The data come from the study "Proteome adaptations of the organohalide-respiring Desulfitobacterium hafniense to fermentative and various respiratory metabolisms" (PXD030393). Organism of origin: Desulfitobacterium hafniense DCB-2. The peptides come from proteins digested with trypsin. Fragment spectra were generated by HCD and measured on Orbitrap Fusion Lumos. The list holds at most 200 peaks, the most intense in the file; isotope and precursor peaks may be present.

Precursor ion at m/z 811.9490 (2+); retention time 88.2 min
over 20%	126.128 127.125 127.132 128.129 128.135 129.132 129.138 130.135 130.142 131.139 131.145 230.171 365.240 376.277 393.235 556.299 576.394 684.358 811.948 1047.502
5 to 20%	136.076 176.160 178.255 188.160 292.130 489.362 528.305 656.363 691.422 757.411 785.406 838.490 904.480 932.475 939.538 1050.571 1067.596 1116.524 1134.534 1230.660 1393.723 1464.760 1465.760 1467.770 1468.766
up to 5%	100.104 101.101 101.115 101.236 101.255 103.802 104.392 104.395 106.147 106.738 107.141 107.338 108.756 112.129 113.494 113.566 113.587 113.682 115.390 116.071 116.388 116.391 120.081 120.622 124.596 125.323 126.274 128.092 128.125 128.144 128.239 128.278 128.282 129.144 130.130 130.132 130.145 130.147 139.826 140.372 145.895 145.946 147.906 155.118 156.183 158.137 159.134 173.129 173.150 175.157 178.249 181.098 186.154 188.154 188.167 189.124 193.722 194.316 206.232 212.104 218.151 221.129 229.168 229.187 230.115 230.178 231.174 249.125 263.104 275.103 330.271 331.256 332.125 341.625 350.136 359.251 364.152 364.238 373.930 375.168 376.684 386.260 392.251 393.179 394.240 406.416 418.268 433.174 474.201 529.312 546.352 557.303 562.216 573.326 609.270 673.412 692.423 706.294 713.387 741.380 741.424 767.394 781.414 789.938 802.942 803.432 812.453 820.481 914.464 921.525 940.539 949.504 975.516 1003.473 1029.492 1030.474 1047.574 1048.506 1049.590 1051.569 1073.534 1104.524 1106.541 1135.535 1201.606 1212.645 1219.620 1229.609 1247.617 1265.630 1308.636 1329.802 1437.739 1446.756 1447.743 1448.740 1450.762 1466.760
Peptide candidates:
#1 [TMT6plex]-YYQTFDSIK[TMT6plex] (prob. 99%)
Modified residues: a TMT 6/10/11-plex tag on the N-terminus and a TMT 6/10/11-plex tag on K9
Elemental formula: C71[13C]8H117N13[15N]2O21
Calculated mass: 1621.8758 Da
Mass error: +4.7 ppm
Taxon: Desulfitobacterium hafniense
Residues the ladder does not order: none
Assignments: 376.277: y1 | 489.362: y2 | 576.394: y3 | 691.422: y4 | 838.490: y5 | 939.538: y6 | 1067.596: y7 | 1230.660: y8 | 393.235: b1 | 556.299: b2 | 684.358: b3 | 785.406: b4 | 932.475: b5 | 1047.502: b6 | 1134.534: b7 | 1247.617: b8 | 359.251: y1-NH3 | 673.412: y4-H2O | 820.481: y5-H2O | 921.525: y6-H2O | 1049.590: y7-H2O | 1050.571: y7-NH3 | 1212.645: y8-H2O | 767.394: b4-H2O | 914.464: b5-H2O | 1029.492: b6-H2O | 1030.474: b6-NH3 | 1116.524: b7-H2O | 1229.609: b8-H2O | 365.240: a1 | 528.305: a2 | 656.363: a3 | 757.411: a4 | 904.480: a5 | 1106.541: a7 | 1219.620: a8 | 802.942: prec-H2O(2+) | 803.432: prec-NH3(2+) | 811.948: prec(2+) | 212.104: internal QT-H2O | 221.129: internal TF-CO | 230.115: internal QT | 249.125: internal TF | 263.104: internal FD | 292.130: internal YQ | 332.125: internal FDS-H2O | 350.136: internal FDS | 364.152: internal TFD | 375.168: internal YQT-H2O | 393.179: internal YQT | 120.081: immonium F | 136.076: immonium Y | 230.171: whole tag | 126.128: tag reporter | 127.125: tag reporter | 127.132: tag reporter | 128.125: tag reporter | 128.129: tag reporter | 128.135: tag reporter | 129.132: tag reporter | 129.138: tag reporter | 129.144: tag reporter | 130.130: tag reporter | 130.132: tag reporter | 130.135: tag reporter | 130.142: tag reporter | 130.145: tag reporter | 130.147: tag reporter | 131.139: tag reporter | 131.145: tag reporter | 231.174: whole tag M+1 | 394.240: b1 M+1 | 529.312: a2 M+1 | 557.303: b2 M+1 | 692.423: y4 M+1 | 812.453: prec(2+) M+1 | 940.539: y6 M+1 | 1048.506: b6 M+1 | 1051.569: y7-NH3 M+1 | 1135.535: b7 M+1